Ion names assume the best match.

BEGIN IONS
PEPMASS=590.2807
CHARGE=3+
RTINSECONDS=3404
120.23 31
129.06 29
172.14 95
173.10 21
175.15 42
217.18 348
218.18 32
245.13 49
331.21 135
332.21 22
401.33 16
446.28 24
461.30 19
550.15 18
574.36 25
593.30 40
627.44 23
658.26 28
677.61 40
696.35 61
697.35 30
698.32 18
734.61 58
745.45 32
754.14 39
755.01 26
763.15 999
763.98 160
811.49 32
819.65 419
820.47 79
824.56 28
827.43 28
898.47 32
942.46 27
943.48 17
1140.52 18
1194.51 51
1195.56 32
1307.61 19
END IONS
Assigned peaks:
* 120.23 = immonium F
* 175.15 = y1+
* 217.18 = a2+
* 245.13 = b2+
* 331.21 = y3+
* 446.28 = y4+
* 593.30 = y5+
* 677.61 = y12++
* 696.35 = y6+
* 697.35 = y6+ iso1
* 734.61 = y13++
* 763.15 = y14++
* 819.65 = y15++
* 827.43 = y7+
* 898.47 = y8+
* 942.46 = b9+
* 943.48 = b9+ iso1
* 1140.52 = y10+
Match: MLGNGRLEAMCFDGVR (prob. 99%)
Mods: none
Precursor mass error: -0.9 ppm
Share of listed intensity explained: 74%
Protein match: Eukaryotic translation initiation factor 1A (Eif1a, Q60872)
Residues whose order the peaks leave open: G5-R6, L7-E8, G14-V15

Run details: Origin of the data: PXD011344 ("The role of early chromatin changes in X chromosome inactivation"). The sample material stems from Mus musculus. Sample conditions: strain: TX1072 female embryonic stem cell line or derived clone; material: embryonic stem cell nuclear extract; extract: anti-FLAG immunoprecipitation, on-bead digest. For digestion, trypsin was used. Peptides were fragmented with HCD and the spectra were recorded on Orbitrap Fusion. Expect fragment mass errors of up to 0.5 m/z.